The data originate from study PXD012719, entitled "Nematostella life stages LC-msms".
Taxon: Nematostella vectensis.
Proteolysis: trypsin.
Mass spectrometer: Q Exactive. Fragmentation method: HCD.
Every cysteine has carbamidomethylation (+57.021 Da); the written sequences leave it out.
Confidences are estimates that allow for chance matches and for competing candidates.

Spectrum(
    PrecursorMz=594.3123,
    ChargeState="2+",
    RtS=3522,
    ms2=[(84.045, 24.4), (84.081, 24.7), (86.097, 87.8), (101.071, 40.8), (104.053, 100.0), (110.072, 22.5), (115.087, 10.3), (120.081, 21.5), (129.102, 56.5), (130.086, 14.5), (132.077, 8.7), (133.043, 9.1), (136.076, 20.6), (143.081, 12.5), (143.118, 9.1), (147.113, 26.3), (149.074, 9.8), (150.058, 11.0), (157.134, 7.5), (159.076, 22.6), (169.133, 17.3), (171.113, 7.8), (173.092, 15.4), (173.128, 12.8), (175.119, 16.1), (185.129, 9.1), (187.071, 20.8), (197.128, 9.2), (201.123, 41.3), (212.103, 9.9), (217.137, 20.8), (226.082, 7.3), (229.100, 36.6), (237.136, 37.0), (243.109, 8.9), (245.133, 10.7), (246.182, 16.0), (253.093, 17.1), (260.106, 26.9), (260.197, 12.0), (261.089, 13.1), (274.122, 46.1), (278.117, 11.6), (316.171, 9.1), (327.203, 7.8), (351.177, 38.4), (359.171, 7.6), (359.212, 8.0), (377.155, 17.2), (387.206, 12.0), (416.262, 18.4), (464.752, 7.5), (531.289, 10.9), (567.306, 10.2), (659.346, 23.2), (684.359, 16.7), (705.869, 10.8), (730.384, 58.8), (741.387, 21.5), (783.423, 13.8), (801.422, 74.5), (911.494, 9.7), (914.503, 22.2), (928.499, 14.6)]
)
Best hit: AAMLAAQDVAAR
Conf.: 99%
Other contenders: n/a
Mods: none
Calculated monoisotopic mass: 1186.6128 Da
Bonds covered: 8 of 11
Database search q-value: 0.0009
Residues the ladder does not order: V9-A11
Interpreted peaks: 104.053 (M immonium); 86.097 (L/I immonium); 801.422 (y8); 730.384 (y7); 274.122 (b3); 101.071 (Q immonium); 84.045 (Q-NH3 immonium); 659.346 (y6); 914.503 (y9); 416.262 (y4); 175.119 (y1); 143.081 (b2); 387.206 (b4); 531.289 (y5); 115.087 (a2); 316.171 (int AML); 359.212 (a4)